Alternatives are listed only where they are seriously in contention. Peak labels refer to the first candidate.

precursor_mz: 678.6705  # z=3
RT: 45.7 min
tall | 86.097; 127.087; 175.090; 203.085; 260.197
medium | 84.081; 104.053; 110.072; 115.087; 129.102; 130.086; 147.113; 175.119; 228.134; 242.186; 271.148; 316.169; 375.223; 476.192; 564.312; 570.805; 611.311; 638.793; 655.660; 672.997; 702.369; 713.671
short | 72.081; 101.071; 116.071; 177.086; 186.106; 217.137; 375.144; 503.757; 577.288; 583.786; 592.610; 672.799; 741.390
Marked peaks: 147.113 (y1 +K); 260.197 (y2 +L); 375.223 (y3 +D); 741.390 (y6 +TQH); 503.757 (y8^2 +HQ); 577.288 (y9^2 +F); 702.369 (y11^2 +HI); 611.311 (y15^3); 203.085 (b2 +AM); 316.169 (b3 +L); 129.102 (y1-18); 130.086 (y1-17); 242.186 (y2-18); 638.793 (b11-17^2); 175.090 (a2); 672.997 (parent-17^3); 228.134 (internal-LN); 84.081 (imm K-17); 86.097 (imm L/I); 101.071 (imm Q); 104.053 (imm M); 110.072 (imm H)
Assignment: AMLNNSHIFHQTQHDLK (99%)
Modified residues: none
Theoretical neutral mass: 2032.9901 Da
Precursor error: -0.2 ppm
Intensity explained: 77%
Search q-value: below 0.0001
Residues the ladder does not order: A1-M2, N4-S6, H7-I8, H10-Q11, T12-H14

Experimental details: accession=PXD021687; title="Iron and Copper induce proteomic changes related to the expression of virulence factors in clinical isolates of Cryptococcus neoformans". Organism(s): Cryptococcus neoformans VNI. Cells were broken by bead beating in lysis buffer and the cytoplasmic extract was cleaned on a concentrator gel. Proteins were reduced, alkylated and digested in-gel with trypsin. Label-free nanoLC-MS/MS was run on an EASY-nLC1000 with a Q Exactive HF. The sample: strain: clinical isolate 2807 (VNI); material: cytoplasmic protein extract of yeast cells; medium: minimal medium. Protease for the digest: trypsin. Note that the instrument was Q Exactive HF.